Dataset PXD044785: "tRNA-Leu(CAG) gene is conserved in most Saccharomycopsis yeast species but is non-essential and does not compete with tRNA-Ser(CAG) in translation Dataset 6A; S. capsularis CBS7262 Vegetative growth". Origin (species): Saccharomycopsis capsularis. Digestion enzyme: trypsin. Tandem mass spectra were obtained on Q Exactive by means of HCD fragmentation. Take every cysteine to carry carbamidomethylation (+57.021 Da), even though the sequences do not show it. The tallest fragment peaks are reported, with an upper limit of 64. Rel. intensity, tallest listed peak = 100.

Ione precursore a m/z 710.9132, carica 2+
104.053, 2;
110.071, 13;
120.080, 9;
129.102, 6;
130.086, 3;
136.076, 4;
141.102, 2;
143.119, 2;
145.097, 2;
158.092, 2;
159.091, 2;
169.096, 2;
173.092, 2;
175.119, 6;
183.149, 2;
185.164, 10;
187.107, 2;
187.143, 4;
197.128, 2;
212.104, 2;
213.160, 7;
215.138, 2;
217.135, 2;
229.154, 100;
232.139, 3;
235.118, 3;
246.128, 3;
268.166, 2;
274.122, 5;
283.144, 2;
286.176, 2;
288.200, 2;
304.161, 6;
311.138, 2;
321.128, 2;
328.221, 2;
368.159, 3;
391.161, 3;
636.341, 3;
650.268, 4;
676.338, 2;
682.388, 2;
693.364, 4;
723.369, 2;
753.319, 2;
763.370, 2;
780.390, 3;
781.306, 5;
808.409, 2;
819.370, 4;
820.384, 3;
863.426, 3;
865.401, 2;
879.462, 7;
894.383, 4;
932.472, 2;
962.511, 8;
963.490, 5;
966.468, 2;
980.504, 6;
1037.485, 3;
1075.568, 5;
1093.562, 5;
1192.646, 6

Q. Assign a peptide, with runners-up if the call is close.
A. VSVVGGHSGVTIVPL
Confidence in the match: firm, 99%
Not ruled out: none

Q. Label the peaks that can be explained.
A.
- 110.07: immonium H
- 169.10: b2-H2O
- 185.16: internal-IV-CO
- 187.11: b2
- 187.14: internal-TI-CO
- 197.13: internal-VP
- 213.16: internal-IV
- 215.14: internal-TI
- 229.15: y2
- 268.17: b3-H2O
- 286.18: b3
- 328.22: y3
- 636.34: b7
- 723.37: b8
- 780.39: b9
- 879.46: b10
- 962.51: b11-H2O
- 980.50: b11
- 1075.57: b12-H2O
- 1192.65: b13

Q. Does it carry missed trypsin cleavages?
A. None were missed.